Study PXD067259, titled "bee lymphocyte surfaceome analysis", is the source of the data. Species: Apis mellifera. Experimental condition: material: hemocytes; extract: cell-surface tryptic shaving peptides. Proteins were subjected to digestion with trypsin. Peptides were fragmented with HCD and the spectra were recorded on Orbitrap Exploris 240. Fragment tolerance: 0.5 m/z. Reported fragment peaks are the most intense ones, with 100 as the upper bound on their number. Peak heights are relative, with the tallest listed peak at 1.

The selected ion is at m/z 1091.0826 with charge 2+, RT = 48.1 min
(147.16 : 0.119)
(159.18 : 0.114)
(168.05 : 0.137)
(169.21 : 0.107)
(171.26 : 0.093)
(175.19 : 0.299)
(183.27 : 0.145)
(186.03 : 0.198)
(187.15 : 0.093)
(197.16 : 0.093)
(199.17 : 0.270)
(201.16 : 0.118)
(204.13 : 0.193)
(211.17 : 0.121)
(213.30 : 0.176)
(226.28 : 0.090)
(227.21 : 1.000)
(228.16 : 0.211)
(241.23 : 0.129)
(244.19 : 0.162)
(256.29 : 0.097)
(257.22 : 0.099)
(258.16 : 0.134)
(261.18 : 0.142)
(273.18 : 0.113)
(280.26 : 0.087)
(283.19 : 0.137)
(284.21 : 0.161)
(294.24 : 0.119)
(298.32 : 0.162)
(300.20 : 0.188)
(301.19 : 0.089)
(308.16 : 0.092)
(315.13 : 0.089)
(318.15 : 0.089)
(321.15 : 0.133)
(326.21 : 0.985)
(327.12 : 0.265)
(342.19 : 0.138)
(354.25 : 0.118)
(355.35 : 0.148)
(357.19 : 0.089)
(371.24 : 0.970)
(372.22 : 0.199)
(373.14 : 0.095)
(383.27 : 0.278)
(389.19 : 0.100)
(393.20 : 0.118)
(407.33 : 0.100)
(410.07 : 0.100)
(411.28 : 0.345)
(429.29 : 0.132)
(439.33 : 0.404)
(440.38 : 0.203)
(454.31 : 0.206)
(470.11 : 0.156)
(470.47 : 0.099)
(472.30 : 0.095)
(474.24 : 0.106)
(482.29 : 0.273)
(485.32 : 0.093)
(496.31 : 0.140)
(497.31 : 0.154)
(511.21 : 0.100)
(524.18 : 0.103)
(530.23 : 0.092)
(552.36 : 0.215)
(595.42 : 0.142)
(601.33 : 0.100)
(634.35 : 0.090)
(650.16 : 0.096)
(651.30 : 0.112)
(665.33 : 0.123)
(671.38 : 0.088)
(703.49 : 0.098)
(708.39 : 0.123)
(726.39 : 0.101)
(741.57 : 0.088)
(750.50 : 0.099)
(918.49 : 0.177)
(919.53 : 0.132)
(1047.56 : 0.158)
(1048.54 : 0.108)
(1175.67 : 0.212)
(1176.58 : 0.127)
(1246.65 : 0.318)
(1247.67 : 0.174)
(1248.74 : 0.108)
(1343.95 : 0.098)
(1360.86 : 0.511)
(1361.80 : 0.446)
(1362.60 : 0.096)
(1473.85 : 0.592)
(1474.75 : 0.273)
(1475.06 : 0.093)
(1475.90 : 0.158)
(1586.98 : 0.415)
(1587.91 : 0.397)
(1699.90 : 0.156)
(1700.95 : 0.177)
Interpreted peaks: {"y1 +R": 175.19, "y3 +PV": 371.24, "y4 +V": 470.47, "y5 +M": 601.33, "y8 +SET": 918.49, "y9 +E": 1047.56, "y10 +Q": 1175.67, "y11 +A": 1246.65, "y12 +N": 1360.86, "y13 +L": 1473.85, "y14 +I": 1586.98, "y15 +I": 1699.90, "b4": 383.27, "b5 +V": 482.29, "b6 +I": 595.42, "b7 +I": 708.39, "y2-18": 256.29, "y2-17": 257.22, "y3-17": 354.25, "a3": 226.28, "a4": 355.35, "a5": 454.31, "y3 isotope": 372.22, "y8 isotope": 919.53, "y9 isotope": 1048.54, "y10 isotope": 1176.58, "y11 isotope": 1247.67, "y12 isotope": 1361.80, "y13 isotope": 1474.75, "y14 isotope": 1587.91, "y15 isotope": 1700.95}
Match: GVPEVIILNAQESETMVPVR
P(correct): 0.99
Not ruled out: none
Modifications: none | Chemical formula: C95H161N25O31S | Calculated monoisotopic mass: 2180.1511 Da | Bond coverage: 13 of 19 | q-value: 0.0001 | Protein match: Filamin-like isoform X1 (LOC409697, A0A7M7L0I8) | Organism: Apis mellifera | Precursor neutral mass: 2180.151 Da | Order not fixed by the main ion series: G1-E4, S13-T15, P18-V19